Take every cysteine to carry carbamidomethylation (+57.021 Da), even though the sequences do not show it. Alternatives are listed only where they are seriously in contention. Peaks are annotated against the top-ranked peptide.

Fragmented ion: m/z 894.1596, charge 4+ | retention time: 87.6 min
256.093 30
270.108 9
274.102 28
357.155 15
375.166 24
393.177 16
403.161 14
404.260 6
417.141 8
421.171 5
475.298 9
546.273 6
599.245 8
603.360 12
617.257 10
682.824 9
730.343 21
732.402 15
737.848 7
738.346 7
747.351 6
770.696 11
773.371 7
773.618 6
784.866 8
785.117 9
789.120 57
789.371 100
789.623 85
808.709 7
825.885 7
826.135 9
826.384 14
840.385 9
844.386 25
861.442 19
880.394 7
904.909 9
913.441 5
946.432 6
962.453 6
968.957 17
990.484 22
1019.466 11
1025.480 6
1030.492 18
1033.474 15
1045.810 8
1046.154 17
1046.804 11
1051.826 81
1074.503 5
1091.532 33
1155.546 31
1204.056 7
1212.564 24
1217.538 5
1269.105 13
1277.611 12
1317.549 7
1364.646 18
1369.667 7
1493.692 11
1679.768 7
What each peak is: b3-H2O 256.093, internal PGD 270.108, b3 274.102, internal SWT-H2O 357.155, internal SWT 375.166, a4 393.177, b4-H2O 403.161, y3 404.260, b4 421.171, y4 475.298, y9^2+ 546.273, y5 603.360, internal PGDM(+15.99)SL 617.257, y11^2+ 682.824, y6 732.402, y17^3+ 738.346, y12^2+ 747.351, y18^3+ 770.696, y19^3+ 808.709, y27^4+ 825.885, y27^4+ 13C 826.135, y27^4+ 13C2 826.384, y13^2+ 840.385, y7 861.442, y14^2+ 904.909, y15^2+ 968.957, y8 990.484, y25^3+ 1019.466, y16^2+ 1033.474, y26^3+ 1051.826, y9-NH3 1074.503, y9 1091.532, y18^2+ 1155.546, y19-NH3^2+ 1204.056, y19^2+ 1212.564, y20^2+ 1269.105, y10 1277.611, y11 1364.646, y12 1493.692, y13 1679.768
Peptide: EGSFPGDM(+15.99)SLINPFEKEWESWTEEEQATKR
Certainty: 99%
Molecular formula: C157H229N39O55S
Error: +1.4 ppm
Matched intensity: 58%
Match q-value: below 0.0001
Species: Ectocarpus siliculosus
Observed mass: 3572.609 Da
Residues the ladder does not order: E1-S3, G6-L10, T28-R30

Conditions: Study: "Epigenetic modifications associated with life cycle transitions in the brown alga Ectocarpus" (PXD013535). Origin (species): Ectocarpus siliculosus. The digesting enzyme was trypsin. Recorded with HCD fragmentation (instrument: Q Exactive HF-X).